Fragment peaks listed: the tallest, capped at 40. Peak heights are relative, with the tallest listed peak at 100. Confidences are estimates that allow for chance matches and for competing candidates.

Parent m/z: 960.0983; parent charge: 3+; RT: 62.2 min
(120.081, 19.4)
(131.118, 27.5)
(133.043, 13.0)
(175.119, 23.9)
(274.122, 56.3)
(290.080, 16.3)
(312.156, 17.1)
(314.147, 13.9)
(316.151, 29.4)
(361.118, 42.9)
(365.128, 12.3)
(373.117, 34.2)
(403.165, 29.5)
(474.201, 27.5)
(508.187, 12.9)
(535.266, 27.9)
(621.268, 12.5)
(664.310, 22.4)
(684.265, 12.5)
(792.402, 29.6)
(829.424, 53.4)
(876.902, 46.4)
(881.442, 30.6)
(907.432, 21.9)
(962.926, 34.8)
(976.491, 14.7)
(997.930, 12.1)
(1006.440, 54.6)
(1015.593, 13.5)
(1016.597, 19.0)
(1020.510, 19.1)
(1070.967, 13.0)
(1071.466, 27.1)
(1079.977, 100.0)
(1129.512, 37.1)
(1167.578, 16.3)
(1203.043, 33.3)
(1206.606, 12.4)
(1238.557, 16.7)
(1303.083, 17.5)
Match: LC(+57.02)EAFVFSGDGGNENNFLDKESC(+57.02)IR, 99%
Molecular formula: C122H184N34O43S2
Theoretical neutral mass: 2877.2698 Da
Mass error: +1.1 ppm
Intensity explained: 73%
Cleavages seen: 15 of 24
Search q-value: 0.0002
Protein: Neurogenic locus notch homolog protein 1-like isoform X1 (LOC116305499, A0A6P8IW82)
Labelled peaks: 120.08 imm F, 133.04 imm C(cam), 175.12 y1, 274.12 b2, 290.08 int C(+57.02)E, 361.12 int C(+57.02)EA, 403.17 b3, 474.20 b4, 508.19 int C(+57.02)EAF, 535.27 y4, 621.27 b5, 664.31 y5, 792.40 y6, 876.90 y15^2, 907.43 y7, 962.93 y17^2, 997.93 y18-NH3^2, 1006.44 y18^2, 1020.51 y8, 1070.97 y19-H2O^2, 1071.47 y19-NH3^2, 1079.98 y19^2, 1129.51 y20^2, 1167.58 y9, 1203.04 y21^2, 1238.56 y22^2, 1303.08 y23^2

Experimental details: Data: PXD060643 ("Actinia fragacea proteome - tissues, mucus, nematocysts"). Sample species: Actinia fragacea. Sample details: extract: SDT buffer protein extract, trypsin digest. The protease used was trypsin. MS instrument: Q Exactive HF | fragmentation: HCD.